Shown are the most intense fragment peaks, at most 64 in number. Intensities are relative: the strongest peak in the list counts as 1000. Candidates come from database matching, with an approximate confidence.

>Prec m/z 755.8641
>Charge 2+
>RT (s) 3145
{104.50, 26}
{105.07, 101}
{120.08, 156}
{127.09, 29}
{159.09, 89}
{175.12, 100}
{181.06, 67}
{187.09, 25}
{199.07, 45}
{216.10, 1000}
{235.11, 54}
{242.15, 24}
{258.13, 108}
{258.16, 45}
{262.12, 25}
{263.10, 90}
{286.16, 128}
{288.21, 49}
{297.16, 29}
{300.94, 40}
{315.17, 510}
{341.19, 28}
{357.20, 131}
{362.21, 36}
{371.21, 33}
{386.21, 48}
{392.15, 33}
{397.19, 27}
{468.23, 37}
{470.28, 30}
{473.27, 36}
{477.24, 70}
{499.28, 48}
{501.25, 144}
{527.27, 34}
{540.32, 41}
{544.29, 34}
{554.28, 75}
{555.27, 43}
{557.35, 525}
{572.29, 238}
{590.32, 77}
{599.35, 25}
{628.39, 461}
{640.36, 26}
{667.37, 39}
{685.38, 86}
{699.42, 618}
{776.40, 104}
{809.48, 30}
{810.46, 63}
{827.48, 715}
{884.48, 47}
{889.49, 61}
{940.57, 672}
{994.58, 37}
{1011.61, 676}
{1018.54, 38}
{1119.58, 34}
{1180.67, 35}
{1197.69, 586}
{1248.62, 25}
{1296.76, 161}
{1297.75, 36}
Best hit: FDETELWIDNTK - 0.90
Elemental formula: C68H99N15O24 | Calculated mass: 1509.6987 Da | Mass error: +9.9 ppm | Explained intensity: 11% | Cleavages seen: 8 of 11 | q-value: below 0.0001
Ions assigned: imm. F (120.08) | imm. W (159.09) | a2 (235.11) | b2 (263.10) | y3 (362.21) | b3 (392.15) | y4 (477.24) | y8-NH3++ (501.25) | y5 (590.32) | y6 (776.40) | y7 (889.49) | y8 (1018.54) | y9 (1119.58) | y10 (1248.62)
Apparently also in the isolation window: SQVWALQAAPTALR [z=2] - y1 (175.12) | b2 (216.10) | y2 (288.21) | b3 (315.17) | y5 (557.35) | b5 (572.29) | y6 (628.39) | b6 (685.38) | y7 (699.42) | y8 (827.48) | b8 (884.48) | y9 (940.57) | y10 (1011.61) | y11 (1197.69) | y12 (1296.76)

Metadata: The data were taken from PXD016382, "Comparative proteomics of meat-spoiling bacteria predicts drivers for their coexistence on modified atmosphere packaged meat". Experimental condition: material: bacterial cells; medium: meat simulation medium; time: exponential growth phase. Proteolysis was carried out with trypsin. Acquisition details: instrument Q Exactive HF-X, fragmentation HCD.